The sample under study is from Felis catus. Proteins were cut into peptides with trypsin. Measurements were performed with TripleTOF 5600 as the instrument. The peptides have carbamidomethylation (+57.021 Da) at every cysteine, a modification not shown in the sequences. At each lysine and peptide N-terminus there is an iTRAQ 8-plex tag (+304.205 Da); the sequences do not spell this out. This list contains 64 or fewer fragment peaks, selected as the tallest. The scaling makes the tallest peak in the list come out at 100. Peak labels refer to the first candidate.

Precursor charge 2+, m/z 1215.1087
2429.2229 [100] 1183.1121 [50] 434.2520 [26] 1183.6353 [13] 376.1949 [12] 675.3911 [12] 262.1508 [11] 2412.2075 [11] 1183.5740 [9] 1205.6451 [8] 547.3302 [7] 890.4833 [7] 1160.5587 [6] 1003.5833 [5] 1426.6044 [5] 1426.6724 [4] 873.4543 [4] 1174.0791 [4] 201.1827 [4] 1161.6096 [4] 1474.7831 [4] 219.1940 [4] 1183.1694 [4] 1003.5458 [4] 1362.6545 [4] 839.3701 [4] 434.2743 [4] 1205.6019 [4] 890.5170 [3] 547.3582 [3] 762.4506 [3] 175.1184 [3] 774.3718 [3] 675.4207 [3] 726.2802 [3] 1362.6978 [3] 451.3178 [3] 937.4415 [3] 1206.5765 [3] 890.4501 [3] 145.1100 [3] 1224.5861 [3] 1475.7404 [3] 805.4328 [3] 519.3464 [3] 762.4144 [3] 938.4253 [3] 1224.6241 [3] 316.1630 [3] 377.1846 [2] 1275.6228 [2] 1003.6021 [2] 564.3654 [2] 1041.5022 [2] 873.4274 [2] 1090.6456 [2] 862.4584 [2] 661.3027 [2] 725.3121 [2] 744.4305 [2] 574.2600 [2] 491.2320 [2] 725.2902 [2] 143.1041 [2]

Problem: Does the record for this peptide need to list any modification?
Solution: Yes. Modification entry: oxidation on M15.

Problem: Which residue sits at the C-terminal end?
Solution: The residue is arginine (R).

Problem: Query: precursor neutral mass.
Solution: Multiplying (m/z − 1.00728) by 2 gives a neutral mass of 2428.203 Da.

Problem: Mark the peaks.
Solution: 175.1184 = y1 +R, 262.1508 = y2 +S, 376.1949 = y3 +N, 725.2902 = y6 +SM[Oxidation]D, 937.4415 = y8 +VL, 1224.5861 = y11 +TSV, 1426.6724 = y13 +SD, 434.2520 = b1 +E, 547.3302 = b2 +L, 675.3911 = b3 +Q, 890.4833 = b5 +SQ, 1003.5833 = b6 +I, 1205.6451 = b8 +SD, 574.2600 = y5-CH4SO, 774.3718 = y7-CH4SO, 1275.6228 = y12-CH4SO, 661.3027 = y12-H2O^2+, 1362.6545 = y13-CH4SO, 744.4305 = b4-H2O, 873.4543 = b5-NH3, 1474.7831 = b11-H2O, 1475.7404 = b11-NH3, 519.3464 = a2, 1183.1121 = precursor-CH4SO^2+, 1206.5765 = precursor-NH3^2+, 2429.2229 = precursor

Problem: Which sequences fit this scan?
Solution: ELQSQISDTSVVLSM[Oxidation]DNSR (almost certain, 99%)

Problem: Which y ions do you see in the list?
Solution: y1, y2, y3, y6, y8, y11 and y13.

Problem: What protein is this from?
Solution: Keratin, type II cytoskeletal 8 (KRT8, A0ABI8AMH6), residues 279 to 297 (not unique: other genes encoding it, 1).

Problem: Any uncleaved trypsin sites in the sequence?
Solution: None present.